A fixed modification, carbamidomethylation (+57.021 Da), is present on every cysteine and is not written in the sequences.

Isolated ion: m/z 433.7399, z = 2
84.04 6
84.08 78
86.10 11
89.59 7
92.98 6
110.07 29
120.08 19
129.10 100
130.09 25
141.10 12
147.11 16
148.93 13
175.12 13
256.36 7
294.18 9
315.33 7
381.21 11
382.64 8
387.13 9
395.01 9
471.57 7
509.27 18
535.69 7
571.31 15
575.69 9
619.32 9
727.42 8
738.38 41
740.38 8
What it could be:
#1 KTQGASFK (prob. 0.99)
Modifications: none
Monoisotopic mass: 865.4658 Da
Explained intensity: 64%
Observed mass: 865.465 Da
Interpreted peaks: imm(Q-NH3) (84.04), imm(K-NH3) (84.08), imm(F) (120.08), y1-H2O (129.10), y1-NH3 (130.09), y1 (147.11), y2 (294.18), y3 (381.21), y5 (509.27), y6-H2O (619.32), y7 (738.38)

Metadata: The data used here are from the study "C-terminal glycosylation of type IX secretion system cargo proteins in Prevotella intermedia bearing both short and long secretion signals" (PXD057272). Sample source (organism): Prevotella intermedia ATCC 25611 = DSM 20706. Recorded for this sample: strain: ATCC 25611; medium: brain-heart infusion and tryptic soy broth with hemin, vitamin K and cysteine; time: 24 h growth. Digestion: trypsin. The instrument used was Orbitrap Fusion Lumos.